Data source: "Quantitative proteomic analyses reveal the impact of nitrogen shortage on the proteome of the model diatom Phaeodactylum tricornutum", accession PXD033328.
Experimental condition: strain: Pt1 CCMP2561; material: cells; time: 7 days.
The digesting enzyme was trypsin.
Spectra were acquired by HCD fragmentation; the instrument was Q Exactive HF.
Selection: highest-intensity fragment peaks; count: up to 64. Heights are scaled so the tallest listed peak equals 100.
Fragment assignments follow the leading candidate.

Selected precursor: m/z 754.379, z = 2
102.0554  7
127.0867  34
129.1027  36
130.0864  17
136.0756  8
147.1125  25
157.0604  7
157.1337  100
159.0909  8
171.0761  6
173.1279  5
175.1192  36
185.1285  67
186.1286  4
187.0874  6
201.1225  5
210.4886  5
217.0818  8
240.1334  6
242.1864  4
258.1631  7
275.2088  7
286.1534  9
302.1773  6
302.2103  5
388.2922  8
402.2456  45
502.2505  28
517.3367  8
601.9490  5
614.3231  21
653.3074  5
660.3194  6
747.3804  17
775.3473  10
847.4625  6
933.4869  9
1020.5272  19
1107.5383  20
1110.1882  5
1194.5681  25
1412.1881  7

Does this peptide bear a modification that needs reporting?
None to report.

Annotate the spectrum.
147.11,y(1)
275.21,y(2)
388.29,y(3)
517.34,y(4)
747.38,y(6)
933.49,y(8)
1020.53,y(9)
1107.54,y(10)
1194.57,y(11)
185.13,b(2)
129.10,y(1)-H2O
130.09,y(1)-NH3
502.25,y(9)-NH3++
653.31,y(12)-H2O++
157.13,a(2)
217.08,internal-ES
242.19,internal-LK
102.06,immonium E

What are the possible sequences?
ALESSSSVDDELKK
Posterior probability: 99%
Runners-up: n/a

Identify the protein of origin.
PspA/IM30 family protein (PTTT1_LOCUS54955, A0A8J9U0R0), residues 173 to 186.

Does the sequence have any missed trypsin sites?
Missed cleavage count: 1; located after K13.

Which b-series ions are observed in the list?
b2.

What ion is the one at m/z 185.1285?
Ion b(2) is the peak at m/z 185.1285: the first 2 residues (AL), charge 1+.